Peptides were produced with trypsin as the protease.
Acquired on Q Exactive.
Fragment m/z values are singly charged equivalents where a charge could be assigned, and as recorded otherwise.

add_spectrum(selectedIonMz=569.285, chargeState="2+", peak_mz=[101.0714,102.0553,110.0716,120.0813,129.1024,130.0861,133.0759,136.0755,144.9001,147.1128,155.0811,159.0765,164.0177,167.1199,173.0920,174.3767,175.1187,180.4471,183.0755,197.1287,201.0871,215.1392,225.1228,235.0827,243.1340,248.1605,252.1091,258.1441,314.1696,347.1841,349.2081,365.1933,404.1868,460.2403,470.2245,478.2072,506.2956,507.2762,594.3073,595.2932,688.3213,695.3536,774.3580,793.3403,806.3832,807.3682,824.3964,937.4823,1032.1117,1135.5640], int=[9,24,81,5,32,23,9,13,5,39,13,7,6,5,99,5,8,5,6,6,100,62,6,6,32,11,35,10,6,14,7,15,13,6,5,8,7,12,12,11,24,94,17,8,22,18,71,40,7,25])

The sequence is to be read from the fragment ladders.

The precursor appears at m/z 569.285 with charge 2+; its neutral mass is 1136.555 Da.

y ladder (C-terminus first), start = water + proton (19.018):
y1 147.1128: +128.0950 = K
y2 248.1605: +101.0477 = T
y3 349.2081: +101.0476 = T
y5 507.2762: +158.0681 = a gap that may be A + S, or G + T (this step gives no order)
y6 594.3073: +87.0311 = S
y7 695.3536: +101.0463 = T
y8 824.3964: +129.0428 = E
y9 937.4823: +113.0859 = L/I
From: last y ion; to: whole peptide (MH+); difference: 200.08 = a gap that may be A + E (this step gives no order)

Reading the b ions from the N-terminus, with a proton (1.007) as the start:
b2 201.0871: +200.0798 = a gap that may be A + E (this step gives no order)
b3 314.1696: +113.0825 = L/I
b(n) 688.3213: +374.1517 = residues not identified by this step

b 688.3213 plus y 507.2762 differs from the neutral mass plus two protons by 57.03 = G
b 688.3213 plus y 349.2081 differs from the neutral mass plus two protons by 101.04 = T

That gives [200.0798]LETSGTTTK; these steps do not settle the rest. Each L may be isoleucine.

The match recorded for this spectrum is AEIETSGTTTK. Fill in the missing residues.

AE accounts for the 200.0798 gap (calc. 200.080).
Whole peptide: calculated 1136.556 Da, measured 1136.555.

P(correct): 99%
Annotation:
102.0553 immonium E
129.1024 y1-H2O
130.0861 y1-NH3
147.1128 y1
159.0765 int. GT
173.0920 a2
183.0755 b2-H2O
201.0871 b2
215.1392 int. EI-CO
225.1228 int. EI-H2O
243.1340 int. EI
248.1605 y2
314.1696 b3
349.2081 y3
404.1868 y8-NH3^2
460.2403 y9-H2O^2
507.2762 y5
594.3073 y6
688.3213 b7
695.3536 y7
806.3832 y8-H2O
807.3682 y8-NH3
824.3964 y8
937.4823 y9